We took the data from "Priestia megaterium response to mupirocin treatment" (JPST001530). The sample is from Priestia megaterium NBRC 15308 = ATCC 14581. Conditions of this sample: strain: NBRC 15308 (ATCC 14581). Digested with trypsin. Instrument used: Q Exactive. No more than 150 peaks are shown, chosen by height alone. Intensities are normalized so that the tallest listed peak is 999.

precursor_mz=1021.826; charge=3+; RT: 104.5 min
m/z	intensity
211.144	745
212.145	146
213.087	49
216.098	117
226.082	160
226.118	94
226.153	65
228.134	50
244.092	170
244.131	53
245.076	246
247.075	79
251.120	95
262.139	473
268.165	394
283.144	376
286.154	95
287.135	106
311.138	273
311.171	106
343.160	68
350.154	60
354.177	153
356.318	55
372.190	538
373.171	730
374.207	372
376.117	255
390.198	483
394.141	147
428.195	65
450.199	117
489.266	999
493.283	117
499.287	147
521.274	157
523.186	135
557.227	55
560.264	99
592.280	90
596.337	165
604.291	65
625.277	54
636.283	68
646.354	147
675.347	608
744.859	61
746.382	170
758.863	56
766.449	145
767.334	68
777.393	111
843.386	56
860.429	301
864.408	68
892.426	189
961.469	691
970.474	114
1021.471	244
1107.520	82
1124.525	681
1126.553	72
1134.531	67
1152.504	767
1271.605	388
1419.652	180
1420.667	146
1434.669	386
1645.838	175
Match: KAEGIFMDEMPVAPIYFYTNAWVQDK [0.99]
Calculated mass: 3062.4558 Da | Explained intensity: 84% | Backbone bonds with an ion: 18 of 25 | Observed mass: 3062.456 Da
Annotation: internal-PI at 211.144 | internal-PI 13C at 212.145 | internal-TN at 216.098 | internal-VQ at 228.134 | internal-QD at 244.092 | y(2)-H2O at 244.131 | internal-DE at 245.076 | internal-MD at 247.075 | y(2) at 262.139 | internal-PVA at 268.165 | internal-YF-CO at 283.144 | internal-WV at 286.154 | internal-TNA at 287.135 | internal-YF at 311.138 | b(3)-H2O at 311.171 | internal-VQD at 343.160 | y(3)-H2O at 372.190 | y(3)-NH3 at 373.171 | internal-PIY at 374.207 | internal-MDE at 376.117 | y(3) at 390.198 | internal-FMD at 394.141 | internal-YTNA at 450.199 | y(4) at 489.266 | b(5) at 499.287 | internal-PIYF at 521.274 | internal-FMDE at 523.186 | b(11)^2+ at 625.277 | b(6) at 646.354 | y(5) at 675.347 | y(6) at 746.382 | b(14)^2+ at 758.863 | b(7) at 777.393 | y(7) at 860.429 | b(8) at 892.426 | y(8) at 961.469 | b(17)^2+ at 970.474 | y(9)-NH3 at 1107.520 | y(9) at 1124.525 | b(10) at 1152.504 | y(10) at 1271.605 | b(13) at 1419.652 | b(13) 13C at 1420.667 | y(11) at 1434.669